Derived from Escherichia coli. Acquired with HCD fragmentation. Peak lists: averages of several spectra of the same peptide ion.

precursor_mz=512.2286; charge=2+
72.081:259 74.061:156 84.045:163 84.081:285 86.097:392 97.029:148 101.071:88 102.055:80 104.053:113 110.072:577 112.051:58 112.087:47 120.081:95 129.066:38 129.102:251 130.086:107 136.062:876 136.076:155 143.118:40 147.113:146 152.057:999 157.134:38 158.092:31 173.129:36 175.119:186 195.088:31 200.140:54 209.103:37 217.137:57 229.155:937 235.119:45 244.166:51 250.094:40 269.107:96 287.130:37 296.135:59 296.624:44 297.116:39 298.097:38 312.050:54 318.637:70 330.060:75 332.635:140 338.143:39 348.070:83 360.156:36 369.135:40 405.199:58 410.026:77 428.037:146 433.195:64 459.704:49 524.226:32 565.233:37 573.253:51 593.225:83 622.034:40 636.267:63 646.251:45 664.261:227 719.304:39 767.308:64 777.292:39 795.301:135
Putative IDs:
1) TGHHC[Carbamidomethyl]AMPL [very high, 99%]
Modified residues: carbamidomethylation on C5; Molecular formula: C42H66N14O12S2; Calculated mass: 1022.4426 Da; Matched intensity: 38%; Protein: Cysteine desulfurase (sufS, P77444)
Fragment assignments: 229.16 y2, 296.14 b3, 433.20 b4, 593.23 b5, 297.12 b5²⁺, 664.26 b6, 332.64 b6²⁺, 795.30 b7, 646.25 b6-H2O, 777.29 b7-H2O, 74.06 a1, 405.20 a4, 565.23 a5, 636.27 a6, 767.31 a7, 369.14 internal HC[Carbamidomethyl]A, 86.10 Imm-L/I, 104.05 Imm-M, 110.07 Imm-H